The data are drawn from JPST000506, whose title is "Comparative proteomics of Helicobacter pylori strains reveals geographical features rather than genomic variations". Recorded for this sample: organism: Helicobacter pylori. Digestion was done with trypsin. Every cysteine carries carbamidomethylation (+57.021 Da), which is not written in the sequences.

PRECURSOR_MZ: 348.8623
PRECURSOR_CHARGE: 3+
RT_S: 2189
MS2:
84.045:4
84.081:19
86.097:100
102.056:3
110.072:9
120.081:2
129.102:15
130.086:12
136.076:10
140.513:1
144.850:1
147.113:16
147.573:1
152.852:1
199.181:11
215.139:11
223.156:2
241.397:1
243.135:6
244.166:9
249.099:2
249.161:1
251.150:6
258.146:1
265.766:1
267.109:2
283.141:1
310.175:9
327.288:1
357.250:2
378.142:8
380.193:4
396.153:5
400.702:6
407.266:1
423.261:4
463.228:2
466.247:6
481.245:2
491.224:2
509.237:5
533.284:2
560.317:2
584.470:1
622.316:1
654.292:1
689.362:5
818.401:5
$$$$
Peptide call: LLEEHLYK 0.50; alternatively LLEEHIYK 0.50
I/L variants: identical fragment masses.
Peak assignments, taking the likeliest candidate: 147.113 y1; 310.175 y2; 423.261 y3; 560.317 y4; 689.362 y5; 818.401 y6; 466.247 y7++; 622.316 b5; 129.102 y1-H2O; 130.086 y1-NH3; 400.702 y6-H2O++; 199.181 a2; 215.139 int(LE-CO); 223.156 int(HL-CO); 243.135 int(LE); 249.099 int(EH-H2O); 251.150 int(HL); 267.109 int(EH); 378.142 int(EEH-H2O); 380.193 int(EHL); 396.153 int(EEH); 509.237 int(LEEH); 84.045 immonium E-H2O; 84.081 immonium K-NH3; 86.097 immonium L/I; 102.056 immonium E; 110.072 immonium H; 136.076 immonium Y